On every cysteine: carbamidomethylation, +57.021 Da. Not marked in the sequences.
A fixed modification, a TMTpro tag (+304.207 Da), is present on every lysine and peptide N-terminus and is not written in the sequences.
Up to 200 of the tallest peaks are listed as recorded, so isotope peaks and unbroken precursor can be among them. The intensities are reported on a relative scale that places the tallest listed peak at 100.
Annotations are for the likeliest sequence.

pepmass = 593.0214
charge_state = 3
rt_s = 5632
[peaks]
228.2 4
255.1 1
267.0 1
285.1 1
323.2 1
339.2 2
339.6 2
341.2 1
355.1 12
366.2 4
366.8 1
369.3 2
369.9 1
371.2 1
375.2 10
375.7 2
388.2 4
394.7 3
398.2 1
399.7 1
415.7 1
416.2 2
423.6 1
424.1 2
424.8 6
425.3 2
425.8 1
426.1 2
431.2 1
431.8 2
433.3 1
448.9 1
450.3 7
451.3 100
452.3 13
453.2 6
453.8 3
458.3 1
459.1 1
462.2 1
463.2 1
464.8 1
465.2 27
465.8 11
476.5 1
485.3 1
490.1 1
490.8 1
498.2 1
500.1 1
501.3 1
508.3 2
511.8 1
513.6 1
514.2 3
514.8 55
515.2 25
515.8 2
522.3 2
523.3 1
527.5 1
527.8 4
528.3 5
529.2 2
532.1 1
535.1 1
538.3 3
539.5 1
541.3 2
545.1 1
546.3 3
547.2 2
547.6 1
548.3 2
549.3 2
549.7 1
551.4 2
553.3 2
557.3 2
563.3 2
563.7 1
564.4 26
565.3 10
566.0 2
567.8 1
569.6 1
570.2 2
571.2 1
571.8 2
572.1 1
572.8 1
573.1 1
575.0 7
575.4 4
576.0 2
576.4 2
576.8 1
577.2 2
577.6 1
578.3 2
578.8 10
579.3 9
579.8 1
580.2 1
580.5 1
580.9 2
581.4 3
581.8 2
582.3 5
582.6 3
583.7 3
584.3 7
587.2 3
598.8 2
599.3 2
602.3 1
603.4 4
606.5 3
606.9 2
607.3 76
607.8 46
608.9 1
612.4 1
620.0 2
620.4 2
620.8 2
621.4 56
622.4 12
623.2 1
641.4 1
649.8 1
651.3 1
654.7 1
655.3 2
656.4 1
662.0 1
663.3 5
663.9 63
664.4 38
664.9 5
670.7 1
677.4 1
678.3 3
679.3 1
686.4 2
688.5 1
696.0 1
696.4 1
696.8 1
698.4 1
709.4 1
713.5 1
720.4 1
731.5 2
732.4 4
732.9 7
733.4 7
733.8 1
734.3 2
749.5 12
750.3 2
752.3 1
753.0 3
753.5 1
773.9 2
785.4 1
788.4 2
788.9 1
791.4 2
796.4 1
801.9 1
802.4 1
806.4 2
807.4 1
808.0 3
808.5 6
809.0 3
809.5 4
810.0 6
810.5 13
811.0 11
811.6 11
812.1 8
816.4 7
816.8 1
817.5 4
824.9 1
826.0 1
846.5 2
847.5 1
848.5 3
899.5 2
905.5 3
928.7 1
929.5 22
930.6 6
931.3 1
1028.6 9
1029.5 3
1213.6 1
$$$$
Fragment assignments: 451.3 -> y1 +K; 564.4 -> y2 +L; 621.4 -> y3 +G; 749.5 -> y4 +Q; 375.2 -> y4++; 848.5 -> y5 +V; 424.8 -> y5++; 606.5 -> y8++ +SYI; 816.4 -> b5; 929.5 -> b6 +I; 465.2 -> b6++; 1028.6 -> b7 +V; 514.8 -> b7++; 578.8 -> b8++ +Q; 607.3 -> b9++ +G; 664.4 -> b10++ +L; 603.4 -> y3-H2O; 731.5 -> y4-H2O; 732.4 -> y4-NH3; 538.3 -> a3; 565.3 -> y2 iso1; 622.4 -> y3 iso1; 750.3 -> y4 iso1; 930.6 -> b6 iso1; 1029.5 -> b7 iso1
Peptide: FGGSYIVQGLK 99%
Calculated monoisotopic mass: 1776.0431 Da | Mass error: -0.4 ppm | Cleavages seen: 7 of 10 | From protein: Protein timeless homolog (TIMELESS, Q9UNS1) | Protein's organism: Homo sapiens

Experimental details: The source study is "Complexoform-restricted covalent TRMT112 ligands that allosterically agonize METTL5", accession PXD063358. Organism of origin: Homo sapiens. Sample details: strain: Ramos; material: cells; extract: streptavidin enrichment of probe-labelled proteins (protein-directed ABPP); method: TMT multiplex, MS3, Orbitrap; multiplexed conditions: DMSO or competitors FWG-1A, FWG-1B, FWG-2A, FWG-2B (50 µM, 3 h) followed by alkyne probes FWG-3A, FWG-3B, FWG-4A, FWG-4B (10 µM, 1 h); fraction: 01. Proteolysis was carried out with trypsin. MS/MS fragmentation: CID. Fragment m/z values are accurate only to about 0.5.